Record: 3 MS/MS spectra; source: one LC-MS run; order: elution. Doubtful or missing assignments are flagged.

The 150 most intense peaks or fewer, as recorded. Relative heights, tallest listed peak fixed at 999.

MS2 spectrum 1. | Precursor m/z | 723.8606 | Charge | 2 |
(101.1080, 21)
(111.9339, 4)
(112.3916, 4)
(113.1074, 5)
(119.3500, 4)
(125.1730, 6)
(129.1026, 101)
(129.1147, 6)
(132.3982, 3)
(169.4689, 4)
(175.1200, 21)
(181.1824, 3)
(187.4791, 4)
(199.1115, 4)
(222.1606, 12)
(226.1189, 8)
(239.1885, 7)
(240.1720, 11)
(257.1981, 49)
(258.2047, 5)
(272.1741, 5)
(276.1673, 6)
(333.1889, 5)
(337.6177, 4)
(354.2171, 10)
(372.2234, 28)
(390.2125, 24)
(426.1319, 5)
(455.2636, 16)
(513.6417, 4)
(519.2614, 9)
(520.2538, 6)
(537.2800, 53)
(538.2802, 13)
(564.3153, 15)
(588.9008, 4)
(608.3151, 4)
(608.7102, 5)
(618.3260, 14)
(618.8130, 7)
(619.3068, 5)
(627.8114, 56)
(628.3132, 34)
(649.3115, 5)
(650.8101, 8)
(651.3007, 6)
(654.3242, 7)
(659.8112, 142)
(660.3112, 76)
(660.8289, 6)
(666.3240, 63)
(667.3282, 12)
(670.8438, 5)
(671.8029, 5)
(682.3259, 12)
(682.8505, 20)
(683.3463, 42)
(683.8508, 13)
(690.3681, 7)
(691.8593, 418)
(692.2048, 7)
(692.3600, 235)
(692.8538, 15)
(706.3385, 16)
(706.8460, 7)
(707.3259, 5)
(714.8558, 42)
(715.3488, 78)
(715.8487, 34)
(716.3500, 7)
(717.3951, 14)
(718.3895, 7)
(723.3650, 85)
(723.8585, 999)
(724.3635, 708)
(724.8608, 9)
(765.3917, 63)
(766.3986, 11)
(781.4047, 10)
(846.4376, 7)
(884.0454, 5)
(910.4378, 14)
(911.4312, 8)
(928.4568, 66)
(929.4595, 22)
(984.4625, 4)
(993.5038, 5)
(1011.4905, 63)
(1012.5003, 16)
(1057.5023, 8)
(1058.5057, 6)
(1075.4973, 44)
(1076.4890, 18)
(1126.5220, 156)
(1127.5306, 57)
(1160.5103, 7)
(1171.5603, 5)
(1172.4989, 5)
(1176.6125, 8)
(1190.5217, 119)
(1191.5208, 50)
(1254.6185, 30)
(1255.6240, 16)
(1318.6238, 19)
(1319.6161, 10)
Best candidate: KKDM[Oxidation]YVEFGGTR
Est. probability: 0.99
Other candidates: none
Molecular formula: C63H99N17O20S
Monoisotopic mass: 1445.6973 Da
Error: +6.5 ppm
Explained intensity: 88%
Interpreted peaks: a1 (101.1080), immonium R (129.1147), y1 (175.1200), b2-H2O (239.1885), b2-NH3 (240.1720), b2 (257.1981), y2 (276.1673), y3 (333.1889), b3-H2O (354.2171), b3 (372.2234), y4 (390.2125), internal DM[Oxidation]Y (426.1319), b4-CH4SO (455.2636), b4 (519.2614), y5-NH3 (520.2538), y5 (537.2800), y5 13C (538.2802), b5-CH4SO (618.3260), y11-CH4SO++ (627.8114), y11-CH4SO++ 13C (628.3132), y11-H2O++ (650.8101), y11-NH3++ (651.3007), y11++ (659.8112), y11++ 13C (660.3112), y6 (666.3240), y6 13C (667.3282), b5 (682.3259), precursor-CH4SO++ (691.8593), precursor-CH4SO++ 13C (692.3600), precursor-H2O++ (714.8558), precursor-NH3++ (715.3488), precursor-NH3++ 13C (715.8487), precursor-NH3++ 13C2 (716.3500), b6-CH4SO (717.3951), precursor++ (723.8585), precursor++ 13C (724.3635), precursor++ 13C2 (724.8608), y7 (765.3917), y7 13C (766.3986), b7-CH4SO (846.4376), b7 (910.4378), y8 (928.4568), y8 13C (929.4595), b8-CH4SO (993.5038), y9-CH4SO (1011.4905), y9-CH4SO 13C (1012.5003), b8 (1057.5023), b8 13C (1058.5057), y9 (1075.4973), y10-CH4SO (1126.5220), y10-CH4SO 13C (1127.5306), b10 (1171.5603), y10-H2O (1172.4989), y10 (1190.5217), y10 13C (1191.5208), y11-CH4SO (1254.6185), y11-CH4SO 13C (1255.6240), y11 (1318.6238), y11 13C (1319.6161)

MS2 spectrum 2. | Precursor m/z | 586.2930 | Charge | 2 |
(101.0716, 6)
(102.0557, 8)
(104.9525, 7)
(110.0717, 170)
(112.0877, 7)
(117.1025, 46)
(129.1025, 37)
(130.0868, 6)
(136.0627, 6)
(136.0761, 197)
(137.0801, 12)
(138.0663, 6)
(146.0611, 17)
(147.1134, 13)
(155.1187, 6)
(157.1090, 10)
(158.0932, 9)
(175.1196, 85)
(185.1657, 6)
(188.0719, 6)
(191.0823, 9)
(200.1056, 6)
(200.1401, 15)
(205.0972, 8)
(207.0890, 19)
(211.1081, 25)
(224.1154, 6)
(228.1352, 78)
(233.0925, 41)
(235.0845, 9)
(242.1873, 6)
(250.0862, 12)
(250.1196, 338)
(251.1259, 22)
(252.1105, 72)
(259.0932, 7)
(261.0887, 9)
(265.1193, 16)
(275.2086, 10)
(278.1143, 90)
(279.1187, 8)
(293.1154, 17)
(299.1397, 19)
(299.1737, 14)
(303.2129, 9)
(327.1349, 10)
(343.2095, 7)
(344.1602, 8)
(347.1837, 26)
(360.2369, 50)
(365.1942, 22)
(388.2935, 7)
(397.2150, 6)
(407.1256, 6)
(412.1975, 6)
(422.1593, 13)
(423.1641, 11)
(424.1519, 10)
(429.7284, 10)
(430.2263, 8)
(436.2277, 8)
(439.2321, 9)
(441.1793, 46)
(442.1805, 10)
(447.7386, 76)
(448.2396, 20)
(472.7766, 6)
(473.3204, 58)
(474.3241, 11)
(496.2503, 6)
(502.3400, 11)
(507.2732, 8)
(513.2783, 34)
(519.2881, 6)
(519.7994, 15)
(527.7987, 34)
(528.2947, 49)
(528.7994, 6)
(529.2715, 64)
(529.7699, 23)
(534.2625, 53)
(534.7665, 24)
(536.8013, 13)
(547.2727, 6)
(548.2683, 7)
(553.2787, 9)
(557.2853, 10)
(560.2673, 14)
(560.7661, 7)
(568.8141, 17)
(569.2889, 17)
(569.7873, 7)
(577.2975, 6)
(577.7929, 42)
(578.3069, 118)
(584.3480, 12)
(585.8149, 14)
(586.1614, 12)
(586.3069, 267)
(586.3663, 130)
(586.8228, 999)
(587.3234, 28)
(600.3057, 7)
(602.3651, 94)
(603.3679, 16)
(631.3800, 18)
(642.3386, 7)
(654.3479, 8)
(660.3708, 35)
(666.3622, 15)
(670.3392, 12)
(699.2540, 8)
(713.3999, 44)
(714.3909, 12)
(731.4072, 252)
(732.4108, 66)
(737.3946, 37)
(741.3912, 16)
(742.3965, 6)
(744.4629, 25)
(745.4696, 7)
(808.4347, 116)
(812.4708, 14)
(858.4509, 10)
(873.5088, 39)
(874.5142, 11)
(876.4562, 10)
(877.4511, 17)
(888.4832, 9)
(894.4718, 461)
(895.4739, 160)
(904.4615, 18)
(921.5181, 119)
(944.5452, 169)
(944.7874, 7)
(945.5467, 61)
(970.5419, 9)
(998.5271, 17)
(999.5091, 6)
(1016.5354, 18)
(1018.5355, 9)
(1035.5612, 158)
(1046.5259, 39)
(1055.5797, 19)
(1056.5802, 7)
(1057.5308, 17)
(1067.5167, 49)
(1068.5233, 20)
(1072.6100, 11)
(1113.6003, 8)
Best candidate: NYYEEIGKR
Est. probability: 0.99
Other candidates: none
Molecular formula: C52H78N14O17
Monoisotopic mass: 1170.5669 Da
Error: +3.8 ppm
Explained intensity: 38%
Interpreted peaks: immonium E (102.0557), immonium R-NH3 (112.0877), immonium Y (136.0761), immonium Y 13C (137.0801), y1-H2O (157.1090), y1-NH3 (158.0932), y1 (175.1196), a2 (250.1196), a2 13C (251.1259), internal EE (259.0932), b2-NH3 (261.0887), internal YE-CO (265.1193), b2 (278.1143), b2 13C (279.1187), internal YE (293.1154), internal YY-CO (299.1397), y2 (303.2129), internal YY (327.1349), y3-NH3 (343.2095), y3 (360.2369), internal YEE (422.1593), b3-NH3 (424.1519), b3 (441.1793), b3 13C (442.1805), y7++ (447.7386), y7++ 13C (448.2396), y4 (473.3204), y4 13C (474.3241), y8++ (529.2715), y8++ 13C (529.7699), y5-H2O (584.3480), y5 (602.3651), y5 13C (603.3679), y6-H2O (713.3999), y6 (731.4072), y6 13C (732.4108), y7-H2O (876.4562), y7-NH3 (877.4511), y7 (894.4718), y7 13C (895.4739), y8 (1057.5308)

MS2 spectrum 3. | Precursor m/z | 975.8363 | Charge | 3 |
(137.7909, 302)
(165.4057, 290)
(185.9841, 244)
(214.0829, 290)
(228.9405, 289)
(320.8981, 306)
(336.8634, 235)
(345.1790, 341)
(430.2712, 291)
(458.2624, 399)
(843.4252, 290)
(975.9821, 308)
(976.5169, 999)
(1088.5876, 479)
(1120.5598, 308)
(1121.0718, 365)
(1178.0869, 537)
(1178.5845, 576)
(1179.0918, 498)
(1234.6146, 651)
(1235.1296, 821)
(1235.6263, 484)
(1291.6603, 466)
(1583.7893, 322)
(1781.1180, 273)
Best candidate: GSSLLIDSYVAHVGDDINLIMTHELGR
Est. probability: 0.60
Other candidates: other [0.40]
Interpreted peaks: b3-H2O (214.0829), b4 (345.1790), b5 (458.2624), y7 (843.4252), y20++ (1120.5598), y21++ (1178.0869), y21++ 13C (1178.5845), y21++ 13C2 (1179.0918), y22++ (1234.6146), y14 (1583.7893)

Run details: Sample origin: Desulfofundulus sp. TPOSR. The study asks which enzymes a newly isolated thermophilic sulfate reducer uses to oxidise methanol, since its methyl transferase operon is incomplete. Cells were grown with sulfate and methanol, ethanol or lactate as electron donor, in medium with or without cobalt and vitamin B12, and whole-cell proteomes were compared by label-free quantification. Conditions of this sample: strain: TPOSR (DSM 110707); genome: GCF_011393055.1; material: cells; treatment: lactate (20 mM) as electron donor; time: mid-exponential phase. The digest was prepared with trypsin. Acquisition details: instrument Orbitrap Exploris 480, fragmentation HCD.